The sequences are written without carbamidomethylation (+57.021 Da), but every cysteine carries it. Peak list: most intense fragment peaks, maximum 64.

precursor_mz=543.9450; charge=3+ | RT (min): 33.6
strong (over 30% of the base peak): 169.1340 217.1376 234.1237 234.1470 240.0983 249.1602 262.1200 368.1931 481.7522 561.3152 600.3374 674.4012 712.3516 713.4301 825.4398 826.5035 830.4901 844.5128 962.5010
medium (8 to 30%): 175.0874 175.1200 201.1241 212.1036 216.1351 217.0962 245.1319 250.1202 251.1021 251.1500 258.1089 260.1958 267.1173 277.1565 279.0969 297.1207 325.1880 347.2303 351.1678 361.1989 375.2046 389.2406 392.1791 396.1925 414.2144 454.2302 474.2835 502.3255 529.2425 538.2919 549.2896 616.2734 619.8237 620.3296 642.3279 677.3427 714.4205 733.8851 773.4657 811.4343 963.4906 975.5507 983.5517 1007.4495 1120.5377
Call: YLDYIHLYSDISK (confidence 0.99)
Modifications: none | Elemental formula: C77H112N16O23 | Monoisotopic mass: 1628.8086 Da | Mass error: +2.8 ppm | Share of listed intensity explained: 27% | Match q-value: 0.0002 | Neutral mass: 1628.813 Da
Labelled peaks: y2 at 234.15 | y3 at 347.23 | y5 at 549.29 | y6 at 712.35 | y7 at 825.44 | y8 at 962.50 | y8(2+) at 481.75 | y9(2+) at 538.29 | y10(2+) at 619.82 | y11(2+) at 677.34 | y12(2+) at 733.89 | b2 at 277.16 | b3 at 392.18 | y2-18 at 216.14 | a2 at 249.16 | internal-YIH at 414.21 | internal-DYIH at 529.24 | y10(2+) iso1 at 620.33
Probably mixed in: EQGVLSLWR (2+), giving y1 at 175.12 | b2 at 258.11 | y2 at 361.20 | y3 at 474.28 | y4 at 561.32 | y5 at 674.40 | y6 at 773.47 | y7 at 830.49

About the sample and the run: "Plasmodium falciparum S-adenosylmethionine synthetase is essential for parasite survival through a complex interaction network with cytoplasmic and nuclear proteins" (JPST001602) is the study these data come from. Conditions of this sample: organism: Plasmodium falciparum; strain: NF54; extract: streptavidin pull-down of biotinylated proteins; method: nanoLC-MS/MS Orbitrap Exploris 480 DDA positive mode. The digest was prepared with trypsin. These are HCD spectra.